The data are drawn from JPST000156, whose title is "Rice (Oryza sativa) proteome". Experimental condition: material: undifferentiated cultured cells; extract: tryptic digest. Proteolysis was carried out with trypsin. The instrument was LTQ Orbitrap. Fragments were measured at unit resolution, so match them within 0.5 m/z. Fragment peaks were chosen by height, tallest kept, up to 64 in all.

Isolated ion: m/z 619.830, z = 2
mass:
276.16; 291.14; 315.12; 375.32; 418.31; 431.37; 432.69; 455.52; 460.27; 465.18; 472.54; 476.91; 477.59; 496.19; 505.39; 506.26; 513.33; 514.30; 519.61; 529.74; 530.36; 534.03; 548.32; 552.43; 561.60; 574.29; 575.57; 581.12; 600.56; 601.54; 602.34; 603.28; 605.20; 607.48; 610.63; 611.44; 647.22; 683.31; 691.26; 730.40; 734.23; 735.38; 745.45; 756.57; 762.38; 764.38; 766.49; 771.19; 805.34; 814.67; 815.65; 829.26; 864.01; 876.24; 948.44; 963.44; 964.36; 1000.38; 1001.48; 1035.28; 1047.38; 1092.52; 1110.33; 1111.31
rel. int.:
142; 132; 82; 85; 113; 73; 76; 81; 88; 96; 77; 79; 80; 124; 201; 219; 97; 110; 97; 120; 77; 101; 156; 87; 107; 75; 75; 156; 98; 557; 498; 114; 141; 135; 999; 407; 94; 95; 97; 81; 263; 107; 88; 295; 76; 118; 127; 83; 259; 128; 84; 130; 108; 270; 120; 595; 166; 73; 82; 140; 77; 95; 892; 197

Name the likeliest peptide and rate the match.
KFSAASVAWSGK
Match probability: 99%

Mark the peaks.
| m/z | ion |
|---|---|
| 291.14 | y3 |
| 548.32 | y5 |
| 647.22 | y6 |
| 734.23 | y7 |
| 805.34 | y8 |
| 876.24 | y9 |
| 963.44 | y10 |
| 1110.33 | y11 |
| 276.16 | b2 |
| 505.39 | b5 |
| 691.26 | b7 |
| 762.38 | b8 |
| 948.44 | b9 |
| 1035.28 | b10 |
| 1092.52 | b11 |
| 530.36 | y5-H2O |
| 574.29 | b6-H2O |
| 610.63 | p-H2O 2+ |
| 735.38 | y7 isotope |
| 964.36 | y10 isotope |
| 1111.31 | y11 isotope |